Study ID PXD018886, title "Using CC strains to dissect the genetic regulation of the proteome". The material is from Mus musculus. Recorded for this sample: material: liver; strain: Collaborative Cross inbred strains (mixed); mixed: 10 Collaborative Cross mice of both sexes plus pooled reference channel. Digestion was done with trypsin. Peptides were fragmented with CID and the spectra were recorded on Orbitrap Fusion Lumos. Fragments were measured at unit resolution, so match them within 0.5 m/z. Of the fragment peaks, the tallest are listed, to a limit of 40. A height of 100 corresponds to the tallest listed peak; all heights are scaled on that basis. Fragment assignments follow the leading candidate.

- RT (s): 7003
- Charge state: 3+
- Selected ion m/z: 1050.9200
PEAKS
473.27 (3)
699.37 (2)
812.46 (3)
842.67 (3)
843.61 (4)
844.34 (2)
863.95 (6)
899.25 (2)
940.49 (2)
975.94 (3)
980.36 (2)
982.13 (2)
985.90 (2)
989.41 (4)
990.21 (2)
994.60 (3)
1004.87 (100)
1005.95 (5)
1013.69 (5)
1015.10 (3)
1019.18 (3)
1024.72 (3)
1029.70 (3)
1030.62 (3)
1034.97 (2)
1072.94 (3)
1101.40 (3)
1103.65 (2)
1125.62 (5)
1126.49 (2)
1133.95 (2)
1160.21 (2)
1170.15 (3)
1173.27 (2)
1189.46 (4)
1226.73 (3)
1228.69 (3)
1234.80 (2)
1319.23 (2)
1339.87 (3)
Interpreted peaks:
y2 +PK[+229.1629]	473.27
y14²⁺	863.95
y17²⁺ +PSD	1013.69
y20²⁺ +SLL	1170.15
b5	812.46
b8 +SLL	1125.62
b16²⁺	975.94
b23²⁺	1339.87
b7-H2O	994.60
y17-H2O²⁺ or y17-NH3²⁺	1004.87
Ranked matches:
1. [+229.1629]-NLIELSLLPSDTGRPDVFSPAPEPK[+229.1629] | 90%
Chemical formula: C137[13C]8H234N32[15N]2O43
Error: +0.1 ppm
Intensity explained: 62%
Backbone bonds with an ion: 5 of 24
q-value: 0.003
Source protein: Protein RRP5 homolog (Pdcd11, Q6NS46)
Location: 1400-1424